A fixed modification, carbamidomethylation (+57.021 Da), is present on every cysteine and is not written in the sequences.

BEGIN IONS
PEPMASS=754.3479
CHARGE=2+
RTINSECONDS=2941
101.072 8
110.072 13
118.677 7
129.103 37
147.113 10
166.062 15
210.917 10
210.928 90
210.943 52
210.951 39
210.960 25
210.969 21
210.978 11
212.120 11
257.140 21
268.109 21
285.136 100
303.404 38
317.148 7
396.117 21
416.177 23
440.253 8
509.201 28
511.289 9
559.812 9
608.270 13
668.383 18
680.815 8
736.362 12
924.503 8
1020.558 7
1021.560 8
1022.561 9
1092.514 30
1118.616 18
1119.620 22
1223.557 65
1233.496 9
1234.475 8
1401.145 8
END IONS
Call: FHMGNCAENTAKK (90%)
Chemical formula: C62H98N20O20S2
Theoretical neutral mass: 1506.6708 Da
Matched intensity: 35%
Cleavages seen: 4 of 12
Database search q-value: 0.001
From protein: Acetyl-CoA acetyltransferase 1, isoform A (Acat1, Q9W3N9)
Taxon: Drosophila melanogaster
Observed mass: 1506.681 Da
Explained peaks: [(110.072, "immonium H"), (129.103, "y1-H2O"), (147.113, "y1"), (257.140, "a2"), (285.136, "b2"), (416.177, "b3"), (680.815, "y12(2+)"), (1092.514, "y10"), (1223.557, "y11")]

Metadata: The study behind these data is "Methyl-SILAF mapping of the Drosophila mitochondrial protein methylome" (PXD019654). Sample species: Drosophila melanogaster. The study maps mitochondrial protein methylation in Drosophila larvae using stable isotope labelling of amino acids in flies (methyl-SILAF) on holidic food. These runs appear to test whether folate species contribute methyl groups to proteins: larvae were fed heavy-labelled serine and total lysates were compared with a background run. For digestion, trypsin was used. The data were collected using HCD fragmentation.